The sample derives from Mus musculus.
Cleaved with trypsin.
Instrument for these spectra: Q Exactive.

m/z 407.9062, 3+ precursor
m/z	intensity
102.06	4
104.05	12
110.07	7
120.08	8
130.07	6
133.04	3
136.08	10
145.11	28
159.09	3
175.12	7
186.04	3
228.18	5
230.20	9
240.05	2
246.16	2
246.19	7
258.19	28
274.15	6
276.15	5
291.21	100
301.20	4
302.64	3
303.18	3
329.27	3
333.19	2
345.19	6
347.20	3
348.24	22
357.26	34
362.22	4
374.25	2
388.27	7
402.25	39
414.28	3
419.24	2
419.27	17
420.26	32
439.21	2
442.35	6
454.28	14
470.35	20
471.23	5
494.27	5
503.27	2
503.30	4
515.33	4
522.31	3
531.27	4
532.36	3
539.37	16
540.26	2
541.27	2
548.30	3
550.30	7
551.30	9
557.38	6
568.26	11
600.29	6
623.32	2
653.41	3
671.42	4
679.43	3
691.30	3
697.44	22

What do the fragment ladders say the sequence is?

Taking the precursor at m/z 407.9062 with its charge of 3+, we get a neutral mass of 1220.697 Da.

y-ion series, C-terminus onward, starting at 19.018 (water plus a proton):
y1 291.21: +272.19 = K(+144.10)
y2 420.26: +129.05 = E
y3 551.30: +131.04 = M
MH+ minus the last y ion: 670.40 = a gap of unknown composition

We read the b series from the N-terminus, starting from a proton (1.007):
b1 258.19: +257.18 = L/I with the terminal +144.10
b2 357.26: +99.07 = V
b3 470.35: +113.09 = L/I
b4 557.38: +87.03 = S
b5 671.42: +114.04 = N
The whole peptide (MH+ - H2O) lies 532.27 above the last b ion, matching a gap of unknown composition

The matched peptide is (itraq4)-IVLSNMEK(itraq4), calculated mass 1220.704 Da. These steps cannot tell L from I.

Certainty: 99%
Peak identities: immonium E = 102.06, immonium M = 104.05, whole tag = 145.11, a1 = 230.20, b1 = 258.19, y3^2 = 276.15, y1 = 291.21, a2 = 329.27, b2 = 357.26, y2-18 = 402.25, y2 = 420.26, a3 = 442.35, b3 = 470.35, b4-18 = 539.37, y3 = 551.30, b4 = 557.38, b5-18 = 653.41, b5 = 671.42